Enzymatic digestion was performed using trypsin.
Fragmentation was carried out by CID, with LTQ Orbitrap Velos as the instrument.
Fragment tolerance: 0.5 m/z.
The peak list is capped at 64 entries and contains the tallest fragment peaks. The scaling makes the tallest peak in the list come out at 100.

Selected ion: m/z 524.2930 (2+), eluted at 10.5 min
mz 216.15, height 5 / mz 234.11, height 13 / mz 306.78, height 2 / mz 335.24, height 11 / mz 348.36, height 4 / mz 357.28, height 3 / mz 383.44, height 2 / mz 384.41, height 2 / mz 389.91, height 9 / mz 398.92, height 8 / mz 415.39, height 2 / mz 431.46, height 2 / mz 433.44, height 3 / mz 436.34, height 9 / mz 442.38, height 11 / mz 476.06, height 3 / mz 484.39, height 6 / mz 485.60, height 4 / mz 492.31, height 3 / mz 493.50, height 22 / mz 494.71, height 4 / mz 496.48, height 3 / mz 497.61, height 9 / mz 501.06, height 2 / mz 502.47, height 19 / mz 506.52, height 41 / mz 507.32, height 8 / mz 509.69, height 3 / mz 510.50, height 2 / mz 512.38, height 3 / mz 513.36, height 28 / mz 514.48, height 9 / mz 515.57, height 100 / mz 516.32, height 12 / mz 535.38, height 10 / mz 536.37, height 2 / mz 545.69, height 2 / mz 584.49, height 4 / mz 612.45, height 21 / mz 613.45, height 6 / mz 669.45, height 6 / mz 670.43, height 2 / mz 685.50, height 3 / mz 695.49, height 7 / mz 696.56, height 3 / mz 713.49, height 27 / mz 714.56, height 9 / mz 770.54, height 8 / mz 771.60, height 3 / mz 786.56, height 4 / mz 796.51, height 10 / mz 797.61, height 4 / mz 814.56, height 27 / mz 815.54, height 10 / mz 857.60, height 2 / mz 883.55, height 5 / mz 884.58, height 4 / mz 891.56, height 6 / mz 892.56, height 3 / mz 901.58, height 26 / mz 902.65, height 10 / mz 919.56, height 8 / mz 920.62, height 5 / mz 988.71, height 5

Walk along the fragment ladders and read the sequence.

For the precursor at m/z 524.2930 in charge state 2+, the neutral mass is 1046.571 Da.

Here is the y series, read from the C-terminus and starting from water plus a proton (19.018):
y2 234.11: +215.09 = maybe K/Q + S, or N + T; order not shown
y3 335.24: +101.13 = T
y4 436.34: +101.10 = T
y5 535.38: +99.04 = V
y(n) 891.56: +356.18 = an unread stretch
Step from the last y ion to MH+: 156.02 = R

In the b series, reading runs from the N-terminus and begins at a proton (1.007):
b(n) 384.41: +383.40 = an unread stretch
b(n) 513.36: +128.95 = E
b(n) 612.45: +99.09 = V
b(n) 713.49: +101.04 = T
b(n) 814.56: +101.07 = T
b(n) 901.58: +87.02 = S
What remains between the final b ion and the whole peptide (MH+, less water)? 127.99 = K/Q

Joining the ladders at b 384.41 and y 891.56: 227.38 = maybe A + R, or K/Q + V, or L/I + N; order not shown

Sequence with mass gaps: R[gap 227.38]EVTTS(K/Q).

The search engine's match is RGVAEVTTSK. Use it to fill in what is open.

The gap of 227.38 is GVA, calculated 227.127.
Total: 1046.572 Da calculated, 1046.571 Da from the precursor.

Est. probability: 0.99
Peak assignments:
| m/z | ion |
|---|---|
| 216.15 | y2-H2O |
| 234.11 | y2 |
| 335.24 | y3 |
| 384.41 | b4 |
| 436.34 | y4 |
| 513.36 | b5 |
| 514.48 | b5 isotope |
| 515.57 | p-H2O++ |
| 535.38 | y5 |
| 536.37 | y5 isotope |
| 584.49 | a6 |
| 612.45 | b6 |
| 613.45 | b6 isotope |
| 685.50 | a7 |
| 695.49 | b7-H2O |
| 713.49 | b7 |
| 714.56 | b7 isotope |
| 786.56 | a8 |
| 796.51 | b8-H2O |
| 814.56 | b8 |
| 815.54 | b8 isotope |
| 883.55 | b9-H2O |
| 891.56 | y9 |
| 892.56 | y9 isotope |
| 901.58 | b9 |
| 902.65 | b9 isotope |